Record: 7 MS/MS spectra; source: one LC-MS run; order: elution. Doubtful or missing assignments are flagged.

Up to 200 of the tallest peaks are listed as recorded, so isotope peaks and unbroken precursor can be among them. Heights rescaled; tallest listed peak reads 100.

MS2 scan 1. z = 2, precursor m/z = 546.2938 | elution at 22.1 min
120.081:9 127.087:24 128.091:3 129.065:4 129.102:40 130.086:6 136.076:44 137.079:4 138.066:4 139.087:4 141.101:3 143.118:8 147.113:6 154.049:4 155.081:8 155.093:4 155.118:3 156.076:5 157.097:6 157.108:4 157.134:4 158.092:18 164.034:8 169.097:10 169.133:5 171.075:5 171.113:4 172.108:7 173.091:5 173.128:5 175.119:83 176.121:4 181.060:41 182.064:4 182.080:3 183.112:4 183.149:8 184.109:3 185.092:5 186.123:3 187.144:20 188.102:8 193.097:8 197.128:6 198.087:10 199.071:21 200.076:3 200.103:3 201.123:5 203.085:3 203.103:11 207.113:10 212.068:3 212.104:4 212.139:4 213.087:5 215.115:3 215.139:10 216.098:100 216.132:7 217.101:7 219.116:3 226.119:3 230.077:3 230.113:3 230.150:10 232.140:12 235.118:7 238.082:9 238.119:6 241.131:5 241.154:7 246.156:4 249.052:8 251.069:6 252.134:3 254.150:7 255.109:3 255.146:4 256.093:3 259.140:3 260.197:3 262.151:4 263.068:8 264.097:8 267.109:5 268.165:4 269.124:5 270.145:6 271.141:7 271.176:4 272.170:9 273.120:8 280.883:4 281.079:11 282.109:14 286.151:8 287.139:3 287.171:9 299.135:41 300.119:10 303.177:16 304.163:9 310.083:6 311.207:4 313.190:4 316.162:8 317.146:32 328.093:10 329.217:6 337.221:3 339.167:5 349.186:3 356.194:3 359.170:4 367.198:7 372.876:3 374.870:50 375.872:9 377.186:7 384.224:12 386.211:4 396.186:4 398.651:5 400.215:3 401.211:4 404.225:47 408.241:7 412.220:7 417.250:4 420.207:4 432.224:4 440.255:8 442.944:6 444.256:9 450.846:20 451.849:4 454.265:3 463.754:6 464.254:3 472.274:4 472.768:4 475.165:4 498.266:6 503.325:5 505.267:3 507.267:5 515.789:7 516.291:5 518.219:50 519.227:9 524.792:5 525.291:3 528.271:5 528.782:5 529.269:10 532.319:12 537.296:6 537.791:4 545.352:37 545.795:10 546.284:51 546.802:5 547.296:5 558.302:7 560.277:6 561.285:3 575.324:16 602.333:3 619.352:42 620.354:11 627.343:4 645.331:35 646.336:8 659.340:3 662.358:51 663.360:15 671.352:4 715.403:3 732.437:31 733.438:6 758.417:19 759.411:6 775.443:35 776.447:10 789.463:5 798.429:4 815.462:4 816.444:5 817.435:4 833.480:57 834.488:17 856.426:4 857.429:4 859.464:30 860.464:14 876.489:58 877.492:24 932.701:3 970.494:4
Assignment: SQTLSK[+43.0058]TAGR
Estimated confidence: 0.90
Competing matches: none
Formula: C43H78N16O17
From protein: EFHC1 protein (PTSG_07611, F2UH95)
Labelled peaks: [(175.119, "y1"), (232.140, "y2"), (303.177, "y3"), (404.225, "y4"), (575.324, "y5"), (662.358, "y6"), (775.443, "y7"), (876.489, "y8"), (216.098, "b2"), (317.146, "b3"), (157.108, "y1-18"), (158.092, "y1-17"), (215.115, "y2-17"), (286.151, "y3-17"), (386.211, "y4-18"), (558.302, "y5-17"), (645.331, "y6-17"), (758.417, "y7-17"), (859.464, "y8-17"), (198.087, "b2-18"), (199.071, "b2-17"), (299.135, "b3-18"), (300.119, "b3-17"), (412.220, "b4-18"), (188.102, "a2"), (129.065, "int. AG"), (155.081, "int. TA-18"), (173.091, "int. TA"), (173.128, "int. LS-28"), (183.112, "int. LS-18"), (187.144, "int. TL-28"), (197.128, "int. TL-18"), (201.123, "int. LS"), (212.104, "int. QT-18"), (215.139, "int. TL"), (230.113, "int. QT"), (241.131, "int. SK[+43.0058]-18"), (259.140, "int. SK[+43.0058]"), (401.211, "int. K[+43.0058]TAG"), (176.121, "y1 13C"), (200.076, "b2-17 13C"), (217.101, "b2 13C"), (646.336, "y6-17 13C"), (663.360, "y6 13C"), (776.447, "y7 13C"), (860.464, "y8-17 13C"), (877.492, "y8 13C")]

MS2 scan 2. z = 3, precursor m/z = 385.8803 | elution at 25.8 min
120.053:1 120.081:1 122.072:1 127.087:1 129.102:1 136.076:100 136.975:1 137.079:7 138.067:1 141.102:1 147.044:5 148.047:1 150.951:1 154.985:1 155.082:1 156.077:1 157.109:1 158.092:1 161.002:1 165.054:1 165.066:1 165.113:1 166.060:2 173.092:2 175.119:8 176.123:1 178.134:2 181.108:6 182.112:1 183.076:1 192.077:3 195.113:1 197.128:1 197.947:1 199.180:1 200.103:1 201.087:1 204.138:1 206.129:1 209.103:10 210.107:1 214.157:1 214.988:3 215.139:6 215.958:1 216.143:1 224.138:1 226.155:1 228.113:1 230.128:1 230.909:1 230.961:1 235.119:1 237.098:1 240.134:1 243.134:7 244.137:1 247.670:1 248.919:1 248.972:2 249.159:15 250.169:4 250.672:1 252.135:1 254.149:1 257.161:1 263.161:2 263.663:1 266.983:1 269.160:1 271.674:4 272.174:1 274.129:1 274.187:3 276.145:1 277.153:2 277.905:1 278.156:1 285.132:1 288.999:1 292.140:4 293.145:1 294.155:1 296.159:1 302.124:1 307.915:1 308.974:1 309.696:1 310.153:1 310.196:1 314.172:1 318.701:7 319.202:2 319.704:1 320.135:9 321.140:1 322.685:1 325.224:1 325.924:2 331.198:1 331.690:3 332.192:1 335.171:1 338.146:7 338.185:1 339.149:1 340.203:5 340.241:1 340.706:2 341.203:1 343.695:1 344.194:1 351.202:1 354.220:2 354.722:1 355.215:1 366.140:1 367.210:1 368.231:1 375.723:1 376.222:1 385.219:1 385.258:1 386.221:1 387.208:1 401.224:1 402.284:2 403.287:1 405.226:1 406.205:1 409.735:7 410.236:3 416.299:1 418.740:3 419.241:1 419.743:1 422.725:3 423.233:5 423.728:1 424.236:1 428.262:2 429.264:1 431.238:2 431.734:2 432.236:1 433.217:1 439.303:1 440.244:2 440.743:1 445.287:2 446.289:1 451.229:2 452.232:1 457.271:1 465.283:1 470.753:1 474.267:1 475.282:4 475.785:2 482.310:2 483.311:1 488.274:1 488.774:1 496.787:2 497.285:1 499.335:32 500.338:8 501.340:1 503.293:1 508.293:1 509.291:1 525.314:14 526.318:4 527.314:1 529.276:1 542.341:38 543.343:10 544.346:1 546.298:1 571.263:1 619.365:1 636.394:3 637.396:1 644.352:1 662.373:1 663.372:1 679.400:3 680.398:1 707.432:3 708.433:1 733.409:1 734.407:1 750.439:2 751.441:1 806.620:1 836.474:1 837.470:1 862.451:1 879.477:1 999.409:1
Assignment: YLEAHPK[+43.0058]VR
Estimated confidence: 0.90
Competing matches: none
Formula: C52H82N16O14
From protein: cystathionine gamma-lyase (PTSG_08968, F2ULU1)
Labelled peaks: [(175.119, "y1"), (274.187, "y2"), (445.287, "y3"), (542.341, "y4"), (271.674, "y4^2"), (679.400, "y5"), (340.203, "y5^2"), (750.439, "y6"), (375.723, "y6^2"), (879.477, "y7"), (440.244, "y7^2"), (496.787, "y8^2"), (277.153, "b2"), (157.109, "y1-18"), (158.092, "y1-17"), (257.161, "y2-17"), (428.262, "y3-17"), (525.314, "y4-17"), (263.161, "y4-17^2"), (662.373, "y5-17"), (331.690, "y5-17^2"), (733.409, "y6-17"), (367.210, "y6-17^2"), (862.451, "y7-17"), (431.238, "y7-18^2"), (488.274, "y8-17^2"), (433.217, "b7-17^2"), (249.159, "a2"), (173.092, "int. EA-28"), (181.108, "int. AH-28"), (183.076, "int. EA-18"), (201.087, "int. EA"), (209.103, "int. AH"), (215.139, "int. LE-28"), (235.119, "int. HP"), (243.134, "int. LE"), (269.160, "int. PK[+43.0058]"), (296.159, "int. LEA-18"), (314.172, "int. LEA"), (320.135, "int. EAH-18"), (338.146, "int. EAH"), (368.231, "int. PK[+43.0058]V"), (451.229, "int. LEAH"), (136.076, "imm. Y"), (137.079, "imm. Y 13C"), (176.123, "y1 13C"), (182.112, "int. AH-28 13C"), (210.107, "int. AH 13C"), (216.143, "int. LE-28 13C"), (244.137, "int. LE 13C"), (263.663, "y4-17^2 13C"), (272.174, "y4^2 13C"), (278.156, "b2 13C"), (321.140, "int. EAH-18 13C"), (332.192, "y5-17^2 13C"), (339.149, "int. EAH 13C"), (340.706, "y5^2 13C"), (376.222, "y6^2 13C"), (429.264, "y3-17 13C"), (440.743, "y7^2 13C"), (446.289, "y3 13C"), (452.232, "int. LEAH 13C"), (488.774, "y8-17^2 13C"), (497.285, "y8^2 13C"), (526.318, "y4-17 13C"), (543.343, "y4 13C"), (544.346, "y4 13C2"), (663.372, "y5-17 13C"), (680.398, "y5 13C"), (734.407, "y6-17 13C"), (751.441, "y6 13C")]

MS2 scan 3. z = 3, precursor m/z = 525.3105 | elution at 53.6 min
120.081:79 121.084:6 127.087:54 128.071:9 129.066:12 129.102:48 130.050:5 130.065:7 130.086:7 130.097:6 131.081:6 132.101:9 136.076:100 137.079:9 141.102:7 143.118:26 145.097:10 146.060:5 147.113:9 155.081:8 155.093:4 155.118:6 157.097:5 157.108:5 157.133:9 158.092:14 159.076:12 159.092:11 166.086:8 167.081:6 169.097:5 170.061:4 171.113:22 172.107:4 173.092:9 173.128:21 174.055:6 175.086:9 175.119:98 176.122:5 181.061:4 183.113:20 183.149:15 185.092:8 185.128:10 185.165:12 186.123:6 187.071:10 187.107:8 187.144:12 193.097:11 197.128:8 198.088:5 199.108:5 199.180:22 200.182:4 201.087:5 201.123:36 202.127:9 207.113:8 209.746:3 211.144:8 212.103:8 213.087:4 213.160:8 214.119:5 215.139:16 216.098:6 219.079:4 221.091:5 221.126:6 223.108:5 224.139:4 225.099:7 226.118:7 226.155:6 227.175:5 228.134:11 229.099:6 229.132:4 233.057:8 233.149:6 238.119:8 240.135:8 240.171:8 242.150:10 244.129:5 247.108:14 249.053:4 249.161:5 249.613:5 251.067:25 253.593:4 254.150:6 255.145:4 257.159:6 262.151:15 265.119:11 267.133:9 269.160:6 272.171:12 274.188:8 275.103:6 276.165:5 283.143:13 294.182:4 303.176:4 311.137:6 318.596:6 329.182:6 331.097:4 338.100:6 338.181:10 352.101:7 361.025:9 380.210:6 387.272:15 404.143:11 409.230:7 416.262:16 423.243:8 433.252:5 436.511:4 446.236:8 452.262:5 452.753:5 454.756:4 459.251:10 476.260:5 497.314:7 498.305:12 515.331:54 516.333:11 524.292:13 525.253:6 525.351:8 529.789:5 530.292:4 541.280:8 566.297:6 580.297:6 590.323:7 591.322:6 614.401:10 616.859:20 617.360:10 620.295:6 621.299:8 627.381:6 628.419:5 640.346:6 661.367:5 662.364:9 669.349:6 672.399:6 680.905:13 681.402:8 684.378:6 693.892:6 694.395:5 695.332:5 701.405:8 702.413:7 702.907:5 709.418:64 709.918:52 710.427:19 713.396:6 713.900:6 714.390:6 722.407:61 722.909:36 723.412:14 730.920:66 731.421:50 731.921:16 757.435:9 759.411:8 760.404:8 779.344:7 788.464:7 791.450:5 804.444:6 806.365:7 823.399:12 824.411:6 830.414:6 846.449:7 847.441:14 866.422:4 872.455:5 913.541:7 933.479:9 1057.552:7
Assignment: IGK[+43.0058]YRGELVQIVR
Estimated confidence: 0.85
Competing matches: [+43.0058]-IGKYRGELVQIVR - 0.05
Formula: C70H120N22O19
From protein: Guanylate cyclase (PTSG_05045, F2U9D1)
Labelled peaks under the best match: [(175.119, "y1"), (274.188, "y2"), (387.272, "y3"), (515.331, "y4"), (614.401, "y5"), (913.541, "y8"), (616.859, "y10^2"), (730.920, "y12^2"), (171.113, "b2"), (847.441, "b7"), (157.108, "y1-18"), (158.092, "y1-17"), (257.159, "y2-17"), (498.305, "y4-17"), (693.892, "y11-17^2"), (722.407, "y12-17^2"), (830.414, "b7-17"), (143.118, "a2"), (136.076, "imm. Y"), (137.079, "imm. Y 13C"), (176.122, "y1 13C"), (516.333, "y4 13C"), (617.360, "y10^2 13C"), (694.395, "y11-17^2 13C"), (722.909, "y12-17^2 13C"), (723.412, "y12-17^2 13C2"), (731.421, "y12^2 13C"), (731.921, "y12^2 13C2")]

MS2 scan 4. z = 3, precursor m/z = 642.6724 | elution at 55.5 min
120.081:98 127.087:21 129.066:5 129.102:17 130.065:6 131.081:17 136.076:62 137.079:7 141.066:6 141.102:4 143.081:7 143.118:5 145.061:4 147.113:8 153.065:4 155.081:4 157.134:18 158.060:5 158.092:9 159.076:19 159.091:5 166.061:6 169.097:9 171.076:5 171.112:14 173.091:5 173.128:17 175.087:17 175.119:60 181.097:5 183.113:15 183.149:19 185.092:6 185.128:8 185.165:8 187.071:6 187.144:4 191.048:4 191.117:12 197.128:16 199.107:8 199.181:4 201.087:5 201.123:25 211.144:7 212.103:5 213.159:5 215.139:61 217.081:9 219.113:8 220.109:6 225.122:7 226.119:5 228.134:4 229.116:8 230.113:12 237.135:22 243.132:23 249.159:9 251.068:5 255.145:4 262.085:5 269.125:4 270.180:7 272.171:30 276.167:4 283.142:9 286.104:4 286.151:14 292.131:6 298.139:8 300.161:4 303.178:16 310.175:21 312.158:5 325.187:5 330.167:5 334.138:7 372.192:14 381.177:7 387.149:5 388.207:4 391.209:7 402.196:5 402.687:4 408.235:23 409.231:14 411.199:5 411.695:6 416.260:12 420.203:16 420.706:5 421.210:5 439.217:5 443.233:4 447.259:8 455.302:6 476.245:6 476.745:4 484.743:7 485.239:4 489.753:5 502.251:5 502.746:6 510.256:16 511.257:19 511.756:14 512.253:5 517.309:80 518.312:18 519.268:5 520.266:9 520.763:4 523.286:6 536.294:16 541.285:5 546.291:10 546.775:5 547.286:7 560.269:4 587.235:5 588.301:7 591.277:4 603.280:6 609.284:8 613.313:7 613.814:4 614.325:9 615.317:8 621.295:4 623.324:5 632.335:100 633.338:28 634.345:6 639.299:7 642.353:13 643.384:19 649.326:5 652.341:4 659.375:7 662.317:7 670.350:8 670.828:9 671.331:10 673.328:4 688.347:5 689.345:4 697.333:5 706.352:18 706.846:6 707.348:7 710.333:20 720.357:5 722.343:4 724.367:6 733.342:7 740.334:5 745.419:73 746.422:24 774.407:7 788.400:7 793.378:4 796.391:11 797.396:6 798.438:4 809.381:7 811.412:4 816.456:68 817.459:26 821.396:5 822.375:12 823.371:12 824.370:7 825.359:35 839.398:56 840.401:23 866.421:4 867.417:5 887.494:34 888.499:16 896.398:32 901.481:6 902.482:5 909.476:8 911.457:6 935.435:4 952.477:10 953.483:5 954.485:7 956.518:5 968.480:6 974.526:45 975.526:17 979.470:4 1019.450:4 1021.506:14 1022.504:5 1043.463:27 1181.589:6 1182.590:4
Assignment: VHK[+43.0058]QSTDISAAIDTLQR
Estimated confidence: 0.90
Competing matches: none
Formula: C80H136N26O29
From protein: Tetratricopeptide repeat protein 21B (PTSG_12640, F2UGD8)
Labelled peaks: [(175.119, "y1"), (303.178, "y2"), (416.260, "y3"), (517.309, "y4"), (632.335, "y5"), (745.419, "y6"), (816.456, "y7"), (887.494, "y8"), (974.526, "y9"), (652.341, "y12^2"), (237.135, "b2"), (408.235, "b3"), (536.294, "b4"), (623.324, "b5"), (724.367, "b6"), (839.398, "b7"), (420.203, "b7^2"), (952.477, "b8"), (520.266, "b9^2"), (1181.589, "b11"), (158.092, "y1-17"), (286.151, "y2-17"), (614.325, "y5-18"), (956.518, "y9-18"), (391.209, "b3-17"), (519.268, "b4-17"), (821.396, "b7-18"), (822.375, "b7-17"), (411.199, "b7-18^2"), (411.695, "b7-17^2"), (1021.506, "b9-18"), (511.257, "b9-18^2"), (546.775, "b10-18^2"), (131.081, "int. SA-28"), (141.066, "int. SA-18"), (143.081, "int. AA"), (157.134, "int. AI-28"), (159.076, "int. SA"), (173.128, "int. IS-28"), (183.113, "int. IS-18"), (185.128, "int. AI"), (187.144, "int. TL-28"), (197.128, "int. TL-18"), (201.123, "int. IS"), (212.103, "int. SAA-18"), (215.139, "int. TL"), (217.081, "int. TD"), (229.116, "int. DI"), (230.113, "int. SAA"), (330.167, "int. TDI"), (420.706, "b7^2 13C"), (421.210, "b7^2 13C2"), (511.756, "b9-18^2 13C"), (512.253, "b9-18^2 13C2"), (518.312, "y4 13C"), (520.763, "b9^2 13C"), (633.338, "y5 13C"), (634.345, "y5 13C2"), (746.422, "y6 13C"), (817.459, "y7 13C"), (823.371, "b7-17 13C"), (824.370, "b7-17 13C2"), (840.401, "b7 13C"), (888.499, "y8 13C"), (953.483, "b8 13C"), (975.526, "y9 13C"), (1022.504, "b9-18 13C"), (1182.590, "b11 13C")]

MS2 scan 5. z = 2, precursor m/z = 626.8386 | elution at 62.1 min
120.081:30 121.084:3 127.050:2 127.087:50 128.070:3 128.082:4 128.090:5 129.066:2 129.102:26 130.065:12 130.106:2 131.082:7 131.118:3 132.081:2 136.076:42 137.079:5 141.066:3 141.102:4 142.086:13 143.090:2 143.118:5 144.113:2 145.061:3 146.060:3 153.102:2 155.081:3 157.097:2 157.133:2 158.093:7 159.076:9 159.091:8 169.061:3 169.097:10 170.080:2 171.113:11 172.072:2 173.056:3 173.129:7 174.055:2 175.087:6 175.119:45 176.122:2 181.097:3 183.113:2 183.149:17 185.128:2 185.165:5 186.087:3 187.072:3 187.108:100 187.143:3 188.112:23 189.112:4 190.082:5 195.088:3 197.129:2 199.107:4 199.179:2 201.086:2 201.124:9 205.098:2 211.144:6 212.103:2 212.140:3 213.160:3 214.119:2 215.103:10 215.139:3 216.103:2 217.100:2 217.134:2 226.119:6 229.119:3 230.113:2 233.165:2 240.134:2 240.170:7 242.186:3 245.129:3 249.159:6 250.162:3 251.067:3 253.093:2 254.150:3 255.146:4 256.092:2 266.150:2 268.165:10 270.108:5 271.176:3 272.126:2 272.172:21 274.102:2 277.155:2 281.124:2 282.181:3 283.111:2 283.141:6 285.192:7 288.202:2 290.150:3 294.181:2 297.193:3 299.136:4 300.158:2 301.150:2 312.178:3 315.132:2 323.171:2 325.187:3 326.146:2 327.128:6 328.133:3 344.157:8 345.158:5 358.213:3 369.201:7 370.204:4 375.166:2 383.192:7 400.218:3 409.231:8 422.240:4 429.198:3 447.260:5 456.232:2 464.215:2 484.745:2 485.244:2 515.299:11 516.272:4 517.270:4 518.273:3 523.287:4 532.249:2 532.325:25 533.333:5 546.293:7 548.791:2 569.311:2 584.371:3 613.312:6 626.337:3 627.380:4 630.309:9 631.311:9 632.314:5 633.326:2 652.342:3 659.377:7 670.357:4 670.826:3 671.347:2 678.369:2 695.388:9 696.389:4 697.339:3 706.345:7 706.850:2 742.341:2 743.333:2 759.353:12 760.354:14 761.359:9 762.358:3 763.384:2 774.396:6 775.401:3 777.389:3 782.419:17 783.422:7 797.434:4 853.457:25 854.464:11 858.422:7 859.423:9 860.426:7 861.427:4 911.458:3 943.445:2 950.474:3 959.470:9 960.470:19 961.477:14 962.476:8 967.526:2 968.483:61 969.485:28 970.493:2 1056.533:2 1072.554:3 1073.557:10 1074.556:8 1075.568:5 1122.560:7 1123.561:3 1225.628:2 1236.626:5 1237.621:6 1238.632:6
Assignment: LK[+43.0058]DASYPFLR
Estimated confidence: 0.90
Competing matches: none
Formula: C58H89N15O16
From protein: Vacuolar protein sorting-associated protein 45 (PTSG_00838, F2TXM2)
Labelled peaks: [(175.119, "y1"), (288.202, "y2"), (532.325, "y4"), (695.388, "y5"), (782.419, "y6"), (853.457, "y7"), (968.483, "y8"), (484.745, "y8^2"), (285.192, "b2"), (400.218, "b3"), (158.093, "y1-17"), (271.176, "y2-17"), (515.299, "y4-17"), (950.474, "y8-18"), (1122.560, "y9-17"), (268.165, "b2-17"), (383.192, "b3-17"), (256.092, "int. DAS-18"), (274.102, "int. DAS"), (358.213, "int. PFL"), (120.081, "imm. F"), (136.076, "imm. Y"), (121.084, "imm. F 13C"), (137.079, "imm. Y 13C"), (176.122, "y1 13C"), (485.244, "y8^2 13C"), (533.333, "y4 13C"), (696.389, "y5 13C"), (783.422, "y6 13C"), (854.464, "y7 13C"), (969.485, "y8 13C"), (970.493, "y8 13C2"), (1123.561, "y9-17 13C")]

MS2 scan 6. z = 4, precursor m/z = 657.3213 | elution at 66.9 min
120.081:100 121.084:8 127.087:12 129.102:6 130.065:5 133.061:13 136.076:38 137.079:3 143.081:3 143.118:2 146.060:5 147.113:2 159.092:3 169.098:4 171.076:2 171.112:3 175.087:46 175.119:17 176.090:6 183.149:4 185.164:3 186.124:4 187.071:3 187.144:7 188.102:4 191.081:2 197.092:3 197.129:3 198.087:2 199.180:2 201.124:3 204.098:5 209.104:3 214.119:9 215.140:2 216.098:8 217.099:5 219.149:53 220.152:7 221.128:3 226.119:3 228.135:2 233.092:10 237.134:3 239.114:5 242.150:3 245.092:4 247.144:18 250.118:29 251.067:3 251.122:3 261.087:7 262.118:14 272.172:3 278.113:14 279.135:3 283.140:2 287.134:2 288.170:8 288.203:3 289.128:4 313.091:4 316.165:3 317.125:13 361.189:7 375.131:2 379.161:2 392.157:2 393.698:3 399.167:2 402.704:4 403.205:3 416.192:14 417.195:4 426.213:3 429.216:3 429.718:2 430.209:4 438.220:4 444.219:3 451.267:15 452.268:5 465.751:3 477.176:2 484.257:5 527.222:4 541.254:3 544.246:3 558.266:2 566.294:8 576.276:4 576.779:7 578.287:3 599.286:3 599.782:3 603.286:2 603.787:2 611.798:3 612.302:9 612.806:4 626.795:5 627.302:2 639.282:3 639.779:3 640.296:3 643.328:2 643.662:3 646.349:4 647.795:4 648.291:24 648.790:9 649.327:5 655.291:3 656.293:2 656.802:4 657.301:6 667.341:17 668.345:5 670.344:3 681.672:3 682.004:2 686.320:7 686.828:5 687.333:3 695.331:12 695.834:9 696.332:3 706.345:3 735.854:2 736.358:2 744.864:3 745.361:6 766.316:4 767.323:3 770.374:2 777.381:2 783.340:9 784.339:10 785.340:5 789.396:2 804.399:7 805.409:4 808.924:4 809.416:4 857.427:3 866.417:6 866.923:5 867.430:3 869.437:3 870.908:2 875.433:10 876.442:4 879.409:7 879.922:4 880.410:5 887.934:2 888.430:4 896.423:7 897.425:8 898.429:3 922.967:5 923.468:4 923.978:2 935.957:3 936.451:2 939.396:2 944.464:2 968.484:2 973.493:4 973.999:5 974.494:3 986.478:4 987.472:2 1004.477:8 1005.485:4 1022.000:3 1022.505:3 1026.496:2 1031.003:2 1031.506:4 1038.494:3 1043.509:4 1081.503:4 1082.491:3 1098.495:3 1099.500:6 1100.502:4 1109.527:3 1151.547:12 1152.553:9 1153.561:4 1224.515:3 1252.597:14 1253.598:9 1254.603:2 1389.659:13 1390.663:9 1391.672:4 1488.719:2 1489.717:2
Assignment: none found

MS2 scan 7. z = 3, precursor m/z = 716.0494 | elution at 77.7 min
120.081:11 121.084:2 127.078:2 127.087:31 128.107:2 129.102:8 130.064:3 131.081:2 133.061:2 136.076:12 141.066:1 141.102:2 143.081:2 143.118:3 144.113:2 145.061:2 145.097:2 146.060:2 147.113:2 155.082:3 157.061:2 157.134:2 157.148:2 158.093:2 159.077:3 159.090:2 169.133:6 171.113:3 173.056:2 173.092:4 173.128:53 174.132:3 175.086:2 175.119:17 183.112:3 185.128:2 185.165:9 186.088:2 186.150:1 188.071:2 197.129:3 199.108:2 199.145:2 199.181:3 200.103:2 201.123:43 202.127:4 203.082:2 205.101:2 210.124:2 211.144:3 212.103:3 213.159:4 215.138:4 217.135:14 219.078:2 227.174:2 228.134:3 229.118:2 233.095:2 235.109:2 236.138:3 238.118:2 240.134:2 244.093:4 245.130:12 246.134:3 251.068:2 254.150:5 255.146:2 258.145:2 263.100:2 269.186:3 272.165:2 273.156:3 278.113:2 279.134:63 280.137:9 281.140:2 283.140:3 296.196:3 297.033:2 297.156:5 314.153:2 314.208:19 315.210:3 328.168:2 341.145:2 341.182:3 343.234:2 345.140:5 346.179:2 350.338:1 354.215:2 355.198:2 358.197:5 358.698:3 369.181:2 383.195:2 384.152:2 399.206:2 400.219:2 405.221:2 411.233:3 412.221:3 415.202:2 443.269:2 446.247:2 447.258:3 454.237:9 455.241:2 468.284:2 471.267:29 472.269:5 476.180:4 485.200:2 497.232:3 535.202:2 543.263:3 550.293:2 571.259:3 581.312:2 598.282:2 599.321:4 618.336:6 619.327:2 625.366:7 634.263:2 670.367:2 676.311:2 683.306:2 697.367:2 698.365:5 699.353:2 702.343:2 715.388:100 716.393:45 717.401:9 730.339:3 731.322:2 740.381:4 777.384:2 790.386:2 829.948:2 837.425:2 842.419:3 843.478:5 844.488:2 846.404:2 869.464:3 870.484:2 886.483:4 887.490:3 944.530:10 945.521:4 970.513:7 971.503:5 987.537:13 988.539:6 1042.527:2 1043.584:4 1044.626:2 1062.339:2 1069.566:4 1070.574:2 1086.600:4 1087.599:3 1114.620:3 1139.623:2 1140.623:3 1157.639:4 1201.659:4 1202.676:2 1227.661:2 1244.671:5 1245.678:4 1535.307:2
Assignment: SIIMTAGDLSAVTK[+43.0058]PFPAQR
Estimated confidence: 0.90
Competing matches: none
Formula: C94H156N26O29S
From protein: Phosphodiesterase (PTSG_11971, F2U4B8)
Labelled peaks: [(175.119, "y1"), (471.267, "y4"), (236.138, "y4^2"), (618.336, "y5"), (358.197, "y6^2"), (886.483, "y7"), (987.537, "y8"), (1086.600, "y9"), (1157.639, "y10"), (1244.671, "y11"), (201.123, "b2"), (314.208, "b3"), (158.093, "y1-17"), (454.237, "y4-17"), (698.365, "y6-17"), (869.464, "y7-17"), (970.513, "y8-17"), (1139.623, "y10-18"), (1140.623, "y10-17"), (183.112, "b2-18"), (296.196, "b3-18"), (599.321, "b6-18"), (1042.527, "b11-18"), (173.128, "a2"), (131.081, "int. SA-28"), (141.066, "int. SA-18"), (143.118, "int. AV-28"), (145.061, "int. GD-28"), (145.097, "int. TA-28"), (155.082, "int. TA-18"), (159.077, "int. SA"), (171.113, "int. AV"), (173.056, "int. GD"), (173.092, "int. TA"), (199.181, "int. II-28"), (200.103, "int. AQ"), (205.101, "int. MT-28"), (217.135, "int. IM-28"), (227.174, "int. II"), (229.118, "int. DL"), (233.095, "int. MT"), (240.134, "int. SAV-18"), (244.093, "int. AGD"), (245.130, "int. IM"), (255.146, "int. TK[+43.0058]-18"), (258.145, "int. SAV"), (273.156, "int. TK[+43.0058]"), (297.156, "int. PAQ"), (328.168, "int. IMT-18"), (345.140, "int. TAGD"), (346.179, "int. IMT"), (120.081, "imm. F"), (121.084, "imm. F 13C"), (174.132, "a2 13C"), (202.127, "b2 13C"), (246.134, "int. IM 13C"), (315.210, "b3 13C"), (358.698, "y6^2 13C"), (455.241, "y4-17 13C"), (472.269, "y4 13C"), (887.490, "y7 13C"), (988.539, "y8 13C"), (1087.599, "y9 13C"), (1245.678, "y11 13C")]

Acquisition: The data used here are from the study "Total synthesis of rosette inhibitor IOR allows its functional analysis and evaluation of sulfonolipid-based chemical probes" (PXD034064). For digestion, trypsin was used.